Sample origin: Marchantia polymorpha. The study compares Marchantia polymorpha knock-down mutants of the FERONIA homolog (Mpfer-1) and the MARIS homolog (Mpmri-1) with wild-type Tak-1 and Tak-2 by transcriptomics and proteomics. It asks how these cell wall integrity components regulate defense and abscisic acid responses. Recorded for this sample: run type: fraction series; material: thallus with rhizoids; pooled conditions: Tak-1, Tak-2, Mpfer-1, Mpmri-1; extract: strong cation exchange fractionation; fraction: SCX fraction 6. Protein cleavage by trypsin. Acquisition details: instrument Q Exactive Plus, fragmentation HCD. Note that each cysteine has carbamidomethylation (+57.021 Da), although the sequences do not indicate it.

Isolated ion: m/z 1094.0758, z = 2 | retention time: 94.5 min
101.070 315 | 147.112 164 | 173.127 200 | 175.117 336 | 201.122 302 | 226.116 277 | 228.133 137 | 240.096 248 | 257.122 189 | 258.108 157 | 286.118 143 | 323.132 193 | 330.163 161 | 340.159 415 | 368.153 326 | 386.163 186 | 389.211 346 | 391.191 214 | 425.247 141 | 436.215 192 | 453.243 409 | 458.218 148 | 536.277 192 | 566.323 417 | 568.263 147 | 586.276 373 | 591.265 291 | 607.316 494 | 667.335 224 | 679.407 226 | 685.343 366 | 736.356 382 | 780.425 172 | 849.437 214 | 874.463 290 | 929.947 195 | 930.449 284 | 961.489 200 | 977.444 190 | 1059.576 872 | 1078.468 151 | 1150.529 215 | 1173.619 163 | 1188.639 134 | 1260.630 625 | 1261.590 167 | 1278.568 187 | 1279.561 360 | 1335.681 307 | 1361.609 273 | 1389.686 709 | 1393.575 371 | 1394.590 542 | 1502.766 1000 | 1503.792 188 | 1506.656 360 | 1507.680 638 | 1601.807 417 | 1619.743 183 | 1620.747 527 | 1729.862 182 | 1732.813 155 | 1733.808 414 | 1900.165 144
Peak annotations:
ion	m/z
y1+ +K	147.112
y4+ +GNA	389.211
y5+ +F	536.277
y6+ +A	607.316
y7+ +E	736.356
y8+ +L	849.437
y10+ +PL	1059.576
y11+ +N	1173.619
y12+ +S	1260.630
y13+ +E	1389.686
y14+ +L	1502.766
b2+ +TV	201.122
b3+ +E	330.163
b4+ +Q	458.218
b5+ +Q	586.276
b6+ +V	685.343
b5-H2O+	568.263
b6-H2O+	667.335
b7-H2O+	780.425
a2+	173.127
int(EQQ-H2O)	368.153
int(EQQ)	386.163
immonium Q	101.070
ID: TVEQQVLESNPLLEAFGNAK, strong, 90%
Modifications: none; Formula: C96H155N25O33; Precursor mass error: +6.9 ppm; Matched intensity: 42%; Backbone bonds with an ion: 15 of 19; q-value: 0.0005